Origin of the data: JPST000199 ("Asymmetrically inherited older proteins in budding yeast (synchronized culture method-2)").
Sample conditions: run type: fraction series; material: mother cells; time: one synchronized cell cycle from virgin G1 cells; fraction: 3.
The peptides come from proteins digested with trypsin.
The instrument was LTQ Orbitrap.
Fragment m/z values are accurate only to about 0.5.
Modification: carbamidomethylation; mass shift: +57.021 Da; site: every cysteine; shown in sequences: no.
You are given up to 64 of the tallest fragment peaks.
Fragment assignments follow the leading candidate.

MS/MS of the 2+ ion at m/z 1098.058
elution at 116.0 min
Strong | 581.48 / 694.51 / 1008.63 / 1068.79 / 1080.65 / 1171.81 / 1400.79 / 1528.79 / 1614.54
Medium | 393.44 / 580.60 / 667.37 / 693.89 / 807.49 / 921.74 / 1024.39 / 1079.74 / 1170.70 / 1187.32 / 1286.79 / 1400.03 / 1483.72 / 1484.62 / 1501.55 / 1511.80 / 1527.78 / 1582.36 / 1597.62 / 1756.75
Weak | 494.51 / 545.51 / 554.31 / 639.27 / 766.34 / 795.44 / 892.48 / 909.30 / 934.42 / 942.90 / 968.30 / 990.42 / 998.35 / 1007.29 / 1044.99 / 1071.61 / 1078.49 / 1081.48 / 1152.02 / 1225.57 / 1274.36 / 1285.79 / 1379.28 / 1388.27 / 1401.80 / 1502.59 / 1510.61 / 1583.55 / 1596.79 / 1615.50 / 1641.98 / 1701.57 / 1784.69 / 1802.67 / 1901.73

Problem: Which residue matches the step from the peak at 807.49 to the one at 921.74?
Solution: They sit 114.25 apart, and that matches asparagine (N) (residue mass 114.04).

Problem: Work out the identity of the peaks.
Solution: y13 1528.79, y5 581.48, y6 694.51, y12 1400.79, y9 1008.63, b13 1614.54, y10 1171.81, y11 1286.79, b12 1501.55, y13-NH3 1511.80, b13-NH3 1597.62, b8 1024.39, y15 1756.75, y8 921.74, y7 807.49, b12-NH3 1484.62, b9 1187.32, b12-H2O 1483.72, b5 667.37, y3 393.44, b6 795.44, b8-NH3 1007.29, b13-H2O 1596.79, y14 1641.98, a5 639.27, b13 iso1 1615.50, b14 1701.57, b7 909.30, y4 494.51, b10 1274.36, y12 iso1 1401.80, b4 554.31, b15-H2O 1784.69, b7-NH3 892.48, b15 1802.67, b12 iso1 1502.59, b16 1901.73

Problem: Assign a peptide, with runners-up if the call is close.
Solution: YFQDIQNDYSNIISTVLR[+6.0201], 99%

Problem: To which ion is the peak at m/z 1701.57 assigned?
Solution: m/z 1701.57 is labelled b14, which refers to the first 14 residues (YFQDIQNDYSNIIS), charge 1+.

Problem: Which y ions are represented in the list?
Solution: y3, y4, y5, y6, y7, y8, y9, y10, y11, y12, y13, y14 and y15.

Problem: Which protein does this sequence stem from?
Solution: Cytoplasmic tRNA 2-thiolation protein 2 (NCS2, P53923), residues 331 to 348.